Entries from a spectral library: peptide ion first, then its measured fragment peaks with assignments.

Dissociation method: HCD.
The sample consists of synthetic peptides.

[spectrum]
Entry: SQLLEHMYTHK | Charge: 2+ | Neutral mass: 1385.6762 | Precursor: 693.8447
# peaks
216.098(100) (b_2)
110.071(45) (imm(H))
329.181(34) (b_3)
105.066(23)
181.060(18)
816.382(17) (y_6)
284.171(16) (y_2)
548.286(14) (y_4)
266.161(14) (y_2-H2O)
432.228(12)
515.208(12)
129.102(12) (y_1-H2O)
679.322(12) (y_5)
239.114(12) (int. TH)
267.109(11) (int. EH)
945.431(11) (y_7)
398.146(11) (int. EHM)
1058.505(10) (y_8)
708.376(10) (b_6)
380.194(10) (int. LEH)
147.113(9) (y_1)
156.077(9)
385.218(9) (y_3)
130.086(8) (y_1-NH3)
269.107(8) (int. HM)
199.071(8) (b_2-NH3)
199.180(7) (int. LL-CO)
511.233(7) (int. LEHM)
927.417(6) (y_7-H2O)
533.221(6) (int. HMYT)
1171.600(6) (y_9)
674.297(6)
839.409(6) (b_7)
644.256(6)
680.371(5) (a_6)
624.316(5)
775.353(5)
408.694(5) (y_6^2+)
798.372(5) (y_6-H2O)
870.419(5)
249.098(5) (int. EH-H2O)
757.328(5)
432.169(4) (int. HMY)
380.140(4) (int. EHM-H2O)
530.274(4) (y_4-H2O)
312.156(4) (b_3-NH3)
204.135(4)
661.312(4) (y_5-H2O)
221.103(4) (int. TH-H2O)
642.286(4)
136.076(4) (imm(Y))
188.103(4) (a_2)
1059.530(4)
529.762(4) (y_8^2+)
787.383(4)
193.107(4)
414.160(4)
399.687(4) (y_6-H2O^2+)
402.177(4) (int. YTH)
227.175(4) (int. LL)
1085.514(4) (b_9-H2O)
551.230(4)
197.128(4)
561.211(4) (int. EHMY)
Est. probability: 0.99